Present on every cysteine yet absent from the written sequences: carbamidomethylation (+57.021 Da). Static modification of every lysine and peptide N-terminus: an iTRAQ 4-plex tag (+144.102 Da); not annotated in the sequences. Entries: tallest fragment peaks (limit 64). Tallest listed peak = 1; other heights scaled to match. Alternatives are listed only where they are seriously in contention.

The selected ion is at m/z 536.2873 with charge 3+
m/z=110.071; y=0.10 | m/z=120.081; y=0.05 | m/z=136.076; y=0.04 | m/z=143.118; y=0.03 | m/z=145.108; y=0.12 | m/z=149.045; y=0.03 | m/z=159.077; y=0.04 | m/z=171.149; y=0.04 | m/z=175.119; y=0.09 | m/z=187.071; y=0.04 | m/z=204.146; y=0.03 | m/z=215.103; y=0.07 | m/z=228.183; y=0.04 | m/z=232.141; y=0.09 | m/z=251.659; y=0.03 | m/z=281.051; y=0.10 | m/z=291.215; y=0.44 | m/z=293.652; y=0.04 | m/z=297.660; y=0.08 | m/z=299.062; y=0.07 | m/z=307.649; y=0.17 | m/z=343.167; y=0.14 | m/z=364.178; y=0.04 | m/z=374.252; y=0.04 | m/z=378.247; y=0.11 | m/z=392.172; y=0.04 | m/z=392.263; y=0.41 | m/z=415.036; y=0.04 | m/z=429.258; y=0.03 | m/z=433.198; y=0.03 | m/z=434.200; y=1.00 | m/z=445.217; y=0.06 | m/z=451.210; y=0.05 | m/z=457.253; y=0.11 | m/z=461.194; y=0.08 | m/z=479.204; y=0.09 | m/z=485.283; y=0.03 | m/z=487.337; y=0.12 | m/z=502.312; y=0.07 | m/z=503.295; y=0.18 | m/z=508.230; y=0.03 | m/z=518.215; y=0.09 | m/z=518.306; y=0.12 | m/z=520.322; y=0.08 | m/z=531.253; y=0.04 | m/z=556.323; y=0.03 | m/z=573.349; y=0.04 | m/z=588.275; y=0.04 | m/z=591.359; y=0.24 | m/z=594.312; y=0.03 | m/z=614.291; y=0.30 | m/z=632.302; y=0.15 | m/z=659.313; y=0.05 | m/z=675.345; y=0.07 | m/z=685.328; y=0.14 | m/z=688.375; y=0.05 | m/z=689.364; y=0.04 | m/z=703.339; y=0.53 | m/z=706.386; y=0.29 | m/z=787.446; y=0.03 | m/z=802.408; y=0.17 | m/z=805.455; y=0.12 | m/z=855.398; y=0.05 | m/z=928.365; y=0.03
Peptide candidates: {"SSDPTAVVDAQTK": "firm"}
Modified residues: only the fixed ones
Monoisotopic mass: 1605.8454 Da
Precursor error: -3.3 ppm
Share of listed intensity explained: 67%
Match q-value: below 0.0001
Source protein: Choline dehydrogenase, mitochondrial (Chdh, Q8BJ64)
Location: 523-535
Measured neutral mass: 1605.840 Da
What each peak is: y1 at 291.215, y2 at 392.263, y3 at 520.322, y4 at 591.359, y5 at 706.386, y6 at 805.455, b1 at 232.141, b3 at 434.200, b4 at 531.253, b5 at 632.302, b6 at 703.339, b7 at 802.408, y2-H2O at 374.252, y3-H2O at 502.312, y3-NH3 at 503.295, y3-H2O++ at 251.659, y4-H2O at 573.349, y5-NH3 at 689.364, y6-H2O at 787.446, b5-H2O at 614.291, b6-H2O at 685.328, a1 at 204.146, a6 at 675.345, internal DA-CO at 159.077, internal DA at 187.071, internal VD at 215.103, cleaved tag at 145.108

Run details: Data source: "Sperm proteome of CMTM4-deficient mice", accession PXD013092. Organism of origin: Mus musculus. The digest was prepared with trypsin. Data acquired on Q Exactive.